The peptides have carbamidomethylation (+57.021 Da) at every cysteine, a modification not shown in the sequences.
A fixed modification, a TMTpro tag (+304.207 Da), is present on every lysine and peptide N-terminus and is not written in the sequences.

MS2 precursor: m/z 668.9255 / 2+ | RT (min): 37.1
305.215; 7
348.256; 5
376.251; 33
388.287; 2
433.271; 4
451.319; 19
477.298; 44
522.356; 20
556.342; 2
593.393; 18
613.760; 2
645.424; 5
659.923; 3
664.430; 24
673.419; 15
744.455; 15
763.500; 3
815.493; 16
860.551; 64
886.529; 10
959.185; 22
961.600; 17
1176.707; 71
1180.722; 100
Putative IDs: {"ATPVAAAK": "99%"}
Precursor error: -0.5 ppm | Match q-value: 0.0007 | Neutral mass: 1335.836 Da | Order not fixed by the main ion series: none
What each peak is: 305.22 = tag ion, 348.26 = a1, 376.25 = b1, 451.32 = y1, 477.30 = b2, 522.36 = y2, 556.34 = b3-H2O, 593.39 = y3, 645.42 = a4, 659.92 = parent-H2O++, 664.43 = y4, 673.42 = b4, 744.46 = b5, 763.50 = y5, 815.49 = b6, 860.55 = y6, 886.53 = b7, 961.60 = y7

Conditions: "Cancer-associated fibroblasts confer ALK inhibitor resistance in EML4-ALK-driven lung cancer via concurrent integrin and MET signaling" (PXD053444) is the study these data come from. This sample is of Homo sapiens origin. Recorded for this sample: run type: fraction series; extract: whole proteome (no phospho-enrichment); tmt channels: vehicle (DMSO) or ALK inhibitor (AL1), monoculture or coculture with fibroblasts, 4 replicates each; fraction: 17. The proteins underwent trypsin digestion. Mass spectrometer used: Q Exactive.